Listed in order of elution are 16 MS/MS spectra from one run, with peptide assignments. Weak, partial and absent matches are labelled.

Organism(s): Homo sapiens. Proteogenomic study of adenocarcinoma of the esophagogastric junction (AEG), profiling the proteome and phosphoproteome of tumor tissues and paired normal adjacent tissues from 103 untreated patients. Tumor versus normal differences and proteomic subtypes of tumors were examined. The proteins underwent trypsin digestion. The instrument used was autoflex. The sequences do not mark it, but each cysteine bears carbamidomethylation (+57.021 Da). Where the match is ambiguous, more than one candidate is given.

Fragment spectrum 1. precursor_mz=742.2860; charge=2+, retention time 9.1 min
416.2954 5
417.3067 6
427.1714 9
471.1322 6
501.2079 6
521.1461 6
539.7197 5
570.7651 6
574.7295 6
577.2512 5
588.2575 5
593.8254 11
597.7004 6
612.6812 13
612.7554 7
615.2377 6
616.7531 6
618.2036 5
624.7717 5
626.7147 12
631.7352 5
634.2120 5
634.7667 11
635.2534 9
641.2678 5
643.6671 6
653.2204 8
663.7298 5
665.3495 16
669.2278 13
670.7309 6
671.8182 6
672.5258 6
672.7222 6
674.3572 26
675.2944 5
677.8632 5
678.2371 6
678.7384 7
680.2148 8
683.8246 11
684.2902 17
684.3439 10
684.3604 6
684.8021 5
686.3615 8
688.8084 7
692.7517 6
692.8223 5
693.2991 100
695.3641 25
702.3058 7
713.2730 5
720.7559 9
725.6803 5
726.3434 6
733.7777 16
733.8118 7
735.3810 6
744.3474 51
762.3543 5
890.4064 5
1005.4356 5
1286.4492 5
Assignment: HS(ph)SSDDEDDRLK 30% / HSSS(ph)DDEDDRLK 15% / HSS(ph)SDDEDDRLK 10% / anything else 45%
Annotated peaks (first sequence):
693.30  precursor-H3PO4 2+
733.78  precursor-NH3 2+
669.23  b(11) 2+
890.41  y(7)
624.77  y(11)-H3PO4 2+
416.30  y(3)
1005.44  y(8)

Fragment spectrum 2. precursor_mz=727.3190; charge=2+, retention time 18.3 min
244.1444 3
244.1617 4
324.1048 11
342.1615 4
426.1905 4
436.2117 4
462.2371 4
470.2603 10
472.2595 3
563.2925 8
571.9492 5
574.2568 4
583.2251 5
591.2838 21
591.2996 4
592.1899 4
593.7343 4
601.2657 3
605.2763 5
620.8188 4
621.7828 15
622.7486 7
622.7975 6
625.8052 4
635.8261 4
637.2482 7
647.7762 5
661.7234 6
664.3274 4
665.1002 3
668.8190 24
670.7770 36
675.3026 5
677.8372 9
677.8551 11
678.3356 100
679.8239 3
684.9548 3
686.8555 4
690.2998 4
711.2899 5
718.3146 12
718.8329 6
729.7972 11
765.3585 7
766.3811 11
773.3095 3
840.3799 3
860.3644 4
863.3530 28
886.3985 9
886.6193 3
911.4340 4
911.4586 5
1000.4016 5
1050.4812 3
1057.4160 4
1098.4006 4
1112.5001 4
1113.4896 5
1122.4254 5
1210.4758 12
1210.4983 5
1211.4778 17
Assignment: IPGEGHPES(ph)PEPK 99%
Cleavage: one end was not made by the enzyme
Order taken from the database: P2-G3, P7-E8, P10-E11, P12-K13
Annotated peaks:
678.34  precursor-H3PO4 2+
670.78  y(12) 2+
863.35  y(7)
591.28  b(6)
1211.48  b(11) 13C
621.78  y(12)-H3PO4 2+
1210.48  b(11)
718.31  precursor-H2O 2+
470.26  y(4)
886.40  b(9)-H3PO4
637.25  y(5)
765.36  y(7)-H3PO4
605.28  b(12)-H3PO4 2+
1000.40  y(8)
593.73  y(10) 2+
1112.50  b(11)-H3PO4
1057.42  y(9)
244.16  y(2)
436.21  b(5)-H2O

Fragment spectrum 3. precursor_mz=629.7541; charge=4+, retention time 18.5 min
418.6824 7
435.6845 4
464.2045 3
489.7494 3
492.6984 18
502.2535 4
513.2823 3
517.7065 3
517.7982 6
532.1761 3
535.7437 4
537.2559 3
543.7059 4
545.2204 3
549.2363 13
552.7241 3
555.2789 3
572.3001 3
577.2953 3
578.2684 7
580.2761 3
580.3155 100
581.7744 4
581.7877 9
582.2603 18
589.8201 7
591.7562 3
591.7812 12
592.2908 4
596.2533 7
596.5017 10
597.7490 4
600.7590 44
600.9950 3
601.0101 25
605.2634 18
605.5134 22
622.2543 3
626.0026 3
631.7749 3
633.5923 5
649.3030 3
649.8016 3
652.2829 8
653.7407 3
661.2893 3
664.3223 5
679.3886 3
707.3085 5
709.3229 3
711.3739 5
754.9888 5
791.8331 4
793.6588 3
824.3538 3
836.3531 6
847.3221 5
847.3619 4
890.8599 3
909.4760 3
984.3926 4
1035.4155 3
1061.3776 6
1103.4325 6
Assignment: HHQVHDDDLLSSS(ph)EEECKDR 50% / HHQVHDDDLLSS(ph)SEEECKDR 35% / HHQVHDDDLLS(ph)SSEEECKDR 10%
Annotated peaks (first sequence):
605.51  precursor-H3PO4 4+ 13C
492.70  b(8) 2+
605.26  precursor-H3PO4 4+
549.24  b(9) 2+
418.68  y(6) 2+
578.27  y(4)
836.35  y(6)
707.31  y(5)
984.39  b(8)
502.25  b(4)
791.83  b(14)-H3PO4 2+
649.80  b(11) 2+ 13C
653.74  y(10) 2+
661.29  y(11)-H3PO4 2+
793.66  y(19) 3+
517.71  y(8)-H3PO4 2+
649.30  b(11) 2+

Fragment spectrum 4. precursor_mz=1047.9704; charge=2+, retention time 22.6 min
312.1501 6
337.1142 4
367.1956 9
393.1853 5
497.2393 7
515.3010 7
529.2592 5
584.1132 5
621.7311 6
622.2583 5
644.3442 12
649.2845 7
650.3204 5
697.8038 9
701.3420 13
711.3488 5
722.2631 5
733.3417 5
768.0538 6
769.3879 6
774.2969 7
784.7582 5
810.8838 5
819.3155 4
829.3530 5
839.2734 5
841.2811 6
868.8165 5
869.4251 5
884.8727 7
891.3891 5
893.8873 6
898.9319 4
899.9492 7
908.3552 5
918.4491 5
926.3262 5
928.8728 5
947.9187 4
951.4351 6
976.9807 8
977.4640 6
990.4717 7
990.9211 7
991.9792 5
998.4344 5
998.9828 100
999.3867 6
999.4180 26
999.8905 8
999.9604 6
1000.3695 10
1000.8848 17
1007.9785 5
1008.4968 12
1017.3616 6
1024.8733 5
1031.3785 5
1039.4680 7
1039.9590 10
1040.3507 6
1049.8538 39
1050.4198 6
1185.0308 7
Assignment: AEGTTGLAPAGQTS(ph)EESRPR 55% / AEGTTGLAPAGQT(ph)SEESRPR 25% / anything else 20%
Annotated peaks (first sequence):
998.98  precursor-H3PO4 2+
701.34  b(8)
644.34  y(5)
697.80  y(12) 2+
515.30  y(4)
649.28  y(11) 2+
1039.47  precursor-NH3 2+
769.39  y(15)-H3PO4 2+
869.43  b(10)
947.92  y(18) 2+
898.93  y(18)-H3PO4 2+

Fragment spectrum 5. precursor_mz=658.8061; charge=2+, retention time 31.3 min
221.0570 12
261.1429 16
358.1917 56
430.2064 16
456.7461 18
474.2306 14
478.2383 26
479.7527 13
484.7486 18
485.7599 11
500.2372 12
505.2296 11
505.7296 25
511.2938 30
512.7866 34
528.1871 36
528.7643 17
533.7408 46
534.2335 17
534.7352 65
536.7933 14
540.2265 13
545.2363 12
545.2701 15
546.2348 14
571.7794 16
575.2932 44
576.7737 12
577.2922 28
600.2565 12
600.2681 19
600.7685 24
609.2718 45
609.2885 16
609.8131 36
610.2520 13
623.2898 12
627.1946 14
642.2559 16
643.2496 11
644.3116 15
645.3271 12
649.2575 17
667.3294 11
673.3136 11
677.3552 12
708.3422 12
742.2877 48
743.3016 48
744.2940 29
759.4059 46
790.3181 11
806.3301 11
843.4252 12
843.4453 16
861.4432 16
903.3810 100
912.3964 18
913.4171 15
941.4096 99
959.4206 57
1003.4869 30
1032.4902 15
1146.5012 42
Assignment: AVDKPPS(ph)PSPIE 98%
Cleavage: one end was not made by the enzyme
Order taken from the database: D3-K4, P6-S9, I11-E12
Annotated peaks:
903.38  y(8)
941.41  b(9)-H2O
959.42  b(9)
358.19  y(3)
1146.50  y(10)
609.81  precursor-H3PO4 2+
861.44  b(9)-H3PO4
261.14  y(2)
479.75  b(10)-H3PO4 2+
677.36  b(7)-H3PO4
623.29  y(11) 2+
576.77  b(11)-NH3 2+
806.33  y(7)
643.25  int. PPS(ph)PSP

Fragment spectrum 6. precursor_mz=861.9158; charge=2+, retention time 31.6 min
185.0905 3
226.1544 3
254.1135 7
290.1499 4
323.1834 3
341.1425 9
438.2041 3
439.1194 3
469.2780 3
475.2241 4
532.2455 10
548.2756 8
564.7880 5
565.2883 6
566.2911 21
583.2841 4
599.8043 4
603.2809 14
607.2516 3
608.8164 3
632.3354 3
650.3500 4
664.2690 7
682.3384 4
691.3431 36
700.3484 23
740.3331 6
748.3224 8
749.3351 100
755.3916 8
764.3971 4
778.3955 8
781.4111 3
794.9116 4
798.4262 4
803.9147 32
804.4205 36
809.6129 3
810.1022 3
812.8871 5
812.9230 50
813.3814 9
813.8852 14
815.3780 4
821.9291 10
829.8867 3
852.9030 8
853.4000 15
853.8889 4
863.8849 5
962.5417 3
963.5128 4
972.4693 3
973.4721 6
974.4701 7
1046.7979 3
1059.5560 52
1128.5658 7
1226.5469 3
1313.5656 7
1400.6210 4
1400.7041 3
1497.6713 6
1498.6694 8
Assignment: PKPSSS(ph)PVIFAGGQDR 98%
Order taken from the database: P7-I9, G13-Q14, D15-R16
Annotated peaks:
749.34  y(14) 2+
1059.56  y(10)
812.92  precursor-H3PO4 2+
700.35  y(14)-H3PO4 2+
566.29  b(6)-H3PO4
853.40  precursor-NH3 2+
813.89  y(15) 2+ 13C
603.28  y(6)
532.25  y(5)
813.38  y(15) 2+
852.90  precursor-H2O 2+
1498.67  y(14) 13C
664.27  b(6)
1128.57  y(11)-H3PO4
974.47  b(9) 13C
1313.57  y(12)
1497.67  y(14)
565.29  y(11)-H3PO4 2+ 13C
973.47  b(9)
740.33  y(14)-H2O 2+
564.79  y(11)-H3PO4 2+
290.15  y(2)
764.40  y(15)-H3PO4 2+
475.22  y(4)
1400.62  y(13)
1226.55  y(11)
439.12  int. PSSS(ph)
185.09  int. PS
226.15  b(2)

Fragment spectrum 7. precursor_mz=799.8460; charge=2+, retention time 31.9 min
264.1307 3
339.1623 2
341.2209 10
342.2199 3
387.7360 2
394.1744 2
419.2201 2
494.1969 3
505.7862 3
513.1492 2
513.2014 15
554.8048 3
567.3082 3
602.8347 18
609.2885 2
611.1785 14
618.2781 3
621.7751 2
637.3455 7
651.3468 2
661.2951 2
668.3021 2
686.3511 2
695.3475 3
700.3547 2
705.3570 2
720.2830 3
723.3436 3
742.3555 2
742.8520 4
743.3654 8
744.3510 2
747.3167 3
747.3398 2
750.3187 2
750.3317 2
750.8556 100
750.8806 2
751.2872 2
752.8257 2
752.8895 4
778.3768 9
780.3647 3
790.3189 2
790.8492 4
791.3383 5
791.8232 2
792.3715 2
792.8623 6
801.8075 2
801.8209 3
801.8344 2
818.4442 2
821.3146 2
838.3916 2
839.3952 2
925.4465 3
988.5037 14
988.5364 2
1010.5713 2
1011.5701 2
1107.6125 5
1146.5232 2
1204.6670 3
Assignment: S(ph)RDGDPLPSSLSCK 40% / anything else 60%
Annotated peaks:
750.86  precursor-H3PO4 2+
513.20  b(5)-H3PO4
611.18  b(5)
988.50  y(9)
778.38  y(7)
791.34  precursor-NH3 2+
790.85  precursor-H2O 2+
723.34  b(7)-H3PO4
494.20  b(9)-H2O 2+
394.17  y(3)
821.31  b(7)

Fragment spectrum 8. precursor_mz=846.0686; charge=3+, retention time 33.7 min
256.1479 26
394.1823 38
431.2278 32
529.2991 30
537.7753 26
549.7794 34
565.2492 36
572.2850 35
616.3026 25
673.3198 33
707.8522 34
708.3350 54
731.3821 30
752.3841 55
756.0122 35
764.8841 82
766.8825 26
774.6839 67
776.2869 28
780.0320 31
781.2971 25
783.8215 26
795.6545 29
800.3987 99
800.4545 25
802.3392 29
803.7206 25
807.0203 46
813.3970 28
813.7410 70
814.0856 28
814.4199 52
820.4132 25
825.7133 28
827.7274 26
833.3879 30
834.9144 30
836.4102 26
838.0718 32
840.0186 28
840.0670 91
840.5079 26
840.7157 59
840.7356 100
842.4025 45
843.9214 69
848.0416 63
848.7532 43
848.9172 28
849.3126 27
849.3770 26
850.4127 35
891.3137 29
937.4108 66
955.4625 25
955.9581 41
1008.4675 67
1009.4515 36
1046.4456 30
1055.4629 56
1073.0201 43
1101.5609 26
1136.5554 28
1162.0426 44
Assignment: GAHQGNLASGLHSNAIASPGS(ph)PSLGR 70% / GAHQGNLASGLHSNAIAS(ph)PGSPSLGR 15% / anything else 15%
Annotated peaks (first sequence):
800.40  b(17) 2+
840.07  precursor-H2O 3+
764.88  b(16) 2+
843.92  b(18) 2+
1008.47  y(10)
937.41  y(9)
708.34  b(15) 2+
842.40  y(17)-NH3 2+
955.96  b(21)-H3PO4 2+ 13C
394.18  b(4)
565.25  b(6)
572.29  b(12) 2+
529.30  y(5)
834.91  b(18)-H2O 2+
813.40  y(16)-H2O 2+
256.15  y(5)-H2O 2+
836.41  b(9)
955.46  b(21)-H3PO4 2+

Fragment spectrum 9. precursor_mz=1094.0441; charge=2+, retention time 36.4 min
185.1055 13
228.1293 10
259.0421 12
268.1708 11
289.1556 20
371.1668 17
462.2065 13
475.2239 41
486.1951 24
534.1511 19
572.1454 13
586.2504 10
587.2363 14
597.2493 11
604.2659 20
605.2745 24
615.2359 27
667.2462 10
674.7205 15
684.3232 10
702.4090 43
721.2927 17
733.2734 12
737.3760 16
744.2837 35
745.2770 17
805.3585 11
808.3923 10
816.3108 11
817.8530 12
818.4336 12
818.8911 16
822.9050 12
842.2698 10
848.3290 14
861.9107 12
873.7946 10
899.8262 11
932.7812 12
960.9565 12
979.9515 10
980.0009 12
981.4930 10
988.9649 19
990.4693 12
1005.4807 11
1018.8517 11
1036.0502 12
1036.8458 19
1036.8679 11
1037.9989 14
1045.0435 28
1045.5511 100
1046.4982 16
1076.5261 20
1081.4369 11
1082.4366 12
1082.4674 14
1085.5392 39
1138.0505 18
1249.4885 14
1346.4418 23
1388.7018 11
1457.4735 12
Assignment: unknown

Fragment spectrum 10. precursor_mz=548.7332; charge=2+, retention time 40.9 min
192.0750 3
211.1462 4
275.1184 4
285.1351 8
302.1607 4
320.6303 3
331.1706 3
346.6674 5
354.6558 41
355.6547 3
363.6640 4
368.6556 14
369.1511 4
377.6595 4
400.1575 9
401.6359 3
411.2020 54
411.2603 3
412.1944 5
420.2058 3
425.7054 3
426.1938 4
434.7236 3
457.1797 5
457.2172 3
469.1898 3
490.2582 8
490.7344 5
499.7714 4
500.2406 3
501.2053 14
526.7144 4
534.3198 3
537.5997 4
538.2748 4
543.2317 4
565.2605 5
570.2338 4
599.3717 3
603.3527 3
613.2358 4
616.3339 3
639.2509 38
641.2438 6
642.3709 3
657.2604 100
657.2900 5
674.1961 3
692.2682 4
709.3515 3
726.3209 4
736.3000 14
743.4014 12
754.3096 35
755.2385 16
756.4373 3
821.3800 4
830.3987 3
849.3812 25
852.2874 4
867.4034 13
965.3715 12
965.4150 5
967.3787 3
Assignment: FHDTSS(ph)PLL 70% / FHDTS(ph)SPLL 25%
Annotated peaks (first sequence):
657.26  b(6)-H3PO4
754.31  b(7)-H3PO4
755.24  b(6)
501.21  b(4)
867.40  b(8)-H3PO4
965.37  b(8)
400.16  b(3)
285.14  b(2)
377.66  b(7)-H3PO4 2+
852.29  b(7)
570.23  b(5)-H2O
411.26  y(4)-H3PO4

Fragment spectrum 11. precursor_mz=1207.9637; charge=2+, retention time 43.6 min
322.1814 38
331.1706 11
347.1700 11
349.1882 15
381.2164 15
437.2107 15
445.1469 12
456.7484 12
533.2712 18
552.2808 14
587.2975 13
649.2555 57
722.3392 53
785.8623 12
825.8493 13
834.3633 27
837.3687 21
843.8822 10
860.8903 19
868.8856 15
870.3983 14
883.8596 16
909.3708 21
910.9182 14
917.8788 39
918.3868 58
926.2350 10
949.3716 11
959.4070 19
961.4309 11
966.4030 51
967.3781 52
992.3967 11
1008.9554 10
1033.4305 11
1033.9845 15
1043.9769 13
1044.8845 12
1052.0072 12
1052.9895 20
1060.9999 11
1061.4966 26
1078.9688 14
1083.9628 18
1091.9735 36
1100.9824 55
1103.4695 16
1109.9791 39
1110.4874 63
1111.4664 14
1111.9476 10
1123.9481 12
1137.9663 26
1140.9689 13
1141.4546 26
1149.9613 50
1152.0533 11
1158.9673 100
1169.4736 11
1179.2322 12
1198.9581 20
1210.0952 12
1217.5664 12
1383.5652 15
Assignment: LS(ph)TTPS(ph)PTSS(ph)LHEDGVEDFR 25% / LSTT(ph)PS(ph)PTSS(ph)LHEDGVEDFR 20% / LST(ph)TPS(ph)PTSS(ph)LHEDGVEDFR 15% / LS(ph)TTPS(ph)PTS(ph)SLHEDGVEDFR 5% / anything else 35%
Annotated peaks (first sequence):
1158.97  precursor-H3PO4 2+
918.39  y(16)-H3PO4 2+ 13C
649.26  b(6)-H3PO4
722.34  y(6)
966.40  y(8)
917.88  y(16)-H3PO4 2+
322.18  y(2)
837.37  y(7)
1198.96  precursor-H2O 2+
1103.47  y(9)
437.21  y(3)
1383.57  y(11)
825.85  y(14)-H2O 2+
785.86  y(14)-H3PO4 2+
949.37  y(8)-NH3

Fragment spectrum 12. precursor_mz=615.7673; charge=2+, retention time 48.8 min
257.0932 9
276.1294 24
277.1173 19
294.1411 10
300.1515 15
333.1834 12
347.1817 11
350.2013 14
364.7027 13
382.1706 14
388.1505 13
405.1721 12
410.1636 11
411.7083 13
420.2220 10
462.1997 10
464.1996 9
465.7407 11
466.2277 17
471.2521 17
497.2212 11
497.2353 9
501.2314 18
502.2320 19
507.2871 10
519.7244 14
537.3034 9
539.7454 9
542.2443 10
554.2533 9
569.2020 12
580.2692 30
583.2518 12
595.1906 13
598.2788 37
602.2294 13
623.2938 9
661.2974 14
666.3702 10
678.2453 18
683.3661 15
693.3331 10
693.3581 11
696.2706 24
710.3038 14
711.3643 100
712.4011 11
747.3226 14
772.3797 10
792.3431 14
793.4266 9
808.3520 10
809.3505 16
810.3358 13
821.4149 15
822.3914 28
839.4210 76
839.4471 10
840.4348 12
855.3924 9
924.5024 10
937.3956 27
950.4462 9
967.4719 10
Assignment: LGES(ph)QTLQQF 85% / LGESQT(ph)LQQF 15%
Cleavage: one end was not made by the enzyme
Order taken from the database: L1-E3, S4-T6, Q9-F10
Annotated peaks (first sequence):
711.36  b(7)-H3PO4
839.42  b(8)-H3PO4
598.28  b(6)-H3PO4
937.40  b(8)
696.27  b(6)
277.12  y(2)-NH3
678.25  b(6)-H2O
471.25  int. QTLQ
809.35  b(7)
300.15  b(3)
405.17  y(3)-NH3
967.47  b(9)-H3PO4
294.14  y(2)
497.24  b(5)-H3PO4

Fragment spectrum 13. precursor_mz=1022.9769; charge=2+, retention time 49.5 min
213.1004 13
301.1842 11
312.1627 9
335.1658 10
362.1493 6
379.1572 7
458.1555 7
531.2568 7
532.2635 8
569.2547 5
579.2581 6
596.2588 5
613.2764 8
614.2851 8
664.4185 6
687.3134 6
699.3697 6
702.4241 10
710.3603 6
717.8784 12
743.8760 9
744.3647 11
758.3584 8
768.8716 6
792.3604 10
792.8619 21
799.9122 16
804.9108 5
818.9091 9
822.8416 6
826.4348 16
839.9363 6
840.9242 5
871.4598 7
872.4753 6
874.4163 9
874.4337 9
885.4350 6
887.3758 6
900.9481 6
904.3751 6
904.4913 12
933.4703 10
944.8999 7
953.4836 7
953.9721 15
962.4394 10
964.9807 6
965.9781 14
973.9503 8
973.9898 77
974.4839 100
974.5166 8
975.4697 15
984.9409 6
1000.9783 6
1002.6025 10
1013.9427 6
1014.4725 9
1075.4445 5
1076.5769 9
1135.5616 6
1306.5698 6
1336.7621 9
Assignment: FSNIS(ph)PENHISLTNVVGH 75% / anything else 25%
Annotated peaks:
974.48  precursor-H3PO4 2+ 13C
973.99  precursor-H3PO4 2+
799.91  y(15)-H3PO4 2+
826.43  y(8)
213.10  y(2)
792.36  y(14) 2+
312.16  y(3)
1014.47  precursor-NH3 2+
1076.58  y(10)
531.26  b(5)-H3PO4
1306.57  b(11)
768.87  b(14)-H3PO4 2+

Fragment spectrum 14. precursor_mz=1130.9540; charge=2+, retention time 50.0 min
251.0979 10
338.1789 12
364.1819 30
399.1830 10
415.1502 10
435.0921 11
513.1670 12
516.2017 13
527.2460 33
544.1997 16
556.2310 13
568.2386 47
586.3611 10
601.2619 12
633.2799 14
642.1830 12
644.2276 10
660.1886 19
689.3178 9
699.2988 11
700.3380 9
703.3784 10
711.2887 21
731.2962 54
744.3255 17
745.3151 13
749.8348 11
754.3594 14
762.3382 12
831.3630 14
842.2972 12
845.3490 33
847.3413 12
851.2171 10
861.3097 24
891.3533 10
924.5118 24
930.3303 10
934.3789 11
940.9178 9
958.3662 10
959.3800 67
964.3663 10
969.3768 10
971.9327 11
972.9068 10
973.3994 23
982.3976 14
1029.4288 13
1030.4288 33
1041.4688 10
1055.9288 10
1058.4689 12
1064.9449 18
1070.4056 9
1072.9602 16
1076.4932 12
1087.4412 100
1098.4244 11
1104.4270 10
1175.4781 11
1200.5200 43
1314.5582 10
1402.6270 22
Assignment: SLFSS(ph)EESNLGANNYDDYR 40% / SLFS(ph)SEESNLGANNYDDYR 30% / S(ph)LFSSEESNLGANNYDDYR 25%
Annotated peaks (first sequence):
1087.44  y(9)
959.38  y(7)
731.30  y(5)
568.24  y(4)
1200.52  y(10)
845.35  y(6)
1030.43  y(8)
633.28  b(6)-H3PO4
338.18  y(2)
762.34  b(7)-H3PO4
1076.49  b(10)-H3PO4
842.30  b(7)-H2O
1314.56  y(11)
1070.41  y(9)-NH3

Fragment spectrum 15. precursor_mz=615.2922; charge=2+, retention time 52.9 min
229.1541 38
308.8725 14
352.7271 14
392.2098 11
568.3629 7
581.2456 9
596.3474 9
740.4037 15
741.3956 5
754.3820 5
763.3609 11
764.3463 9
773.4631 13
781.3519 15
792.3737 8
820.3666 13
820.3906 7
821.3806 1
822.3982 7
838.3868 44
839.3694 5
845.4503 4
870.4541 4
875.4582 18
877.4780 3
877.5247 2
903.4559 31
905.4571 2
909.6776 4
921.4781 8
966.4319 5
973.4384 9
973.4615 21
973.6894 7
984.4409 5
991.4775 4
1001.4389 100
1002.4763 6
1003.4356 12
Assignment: RSS(ph)LGLSGYPL 60% / RS(ph)SLGLSGYPL 40%
Annotated peaks (first sequence):
1001.44  b(9)
838.39  b(8)
229.15  y(2)
903.46  b(9)-H3PO4
781.35  b(7)
740.40  b(8)-H3PO4
820.37  b(8)-H2O
763.36  b(7)-H2O
764.35  b(7)-NH3
596.35  b(6)-H3PO4
581.25  b(5)

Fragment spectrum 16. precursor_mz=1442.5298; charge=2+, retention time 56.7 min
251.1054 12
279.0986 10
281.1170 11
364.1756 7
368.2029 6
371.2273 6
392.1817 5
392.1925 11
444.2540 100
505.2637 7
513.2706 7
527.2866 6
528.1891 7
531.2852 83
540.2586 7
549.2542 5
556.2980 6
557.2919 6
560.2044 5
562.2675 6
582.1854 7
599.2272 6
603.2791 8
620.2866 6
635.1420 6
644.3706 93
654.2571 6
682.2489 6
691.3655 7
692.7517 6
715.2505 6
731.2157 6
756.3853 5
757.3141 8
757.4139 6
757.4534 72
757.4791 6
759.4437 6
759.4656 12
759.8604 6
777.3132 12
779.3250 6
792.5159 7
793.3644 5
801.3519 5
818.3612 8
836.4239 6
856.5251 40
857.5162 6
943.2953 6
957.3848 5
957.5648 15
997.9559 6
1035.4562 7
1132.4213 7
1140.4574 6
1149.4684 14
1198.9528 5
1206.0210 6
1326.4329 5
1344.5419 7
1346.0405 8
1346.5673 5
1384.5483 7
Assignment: DYILDS(ph)EGDS(ph)DDS(ph)CDTVILSPTAR 75% / anything else 25%
Annotated peaks:
444.25  y(4)
644.37  y(6)
531.29  y(5)
757.45  y(7)
856.53  y(8)
957.56  y(9)
251.11  a(2)
279.10  b(2)
818.36  b(7)-H3PO4
513.27  y(5)-H2O
505.26  b(4)
620.29  b(5)
392.18  b(3)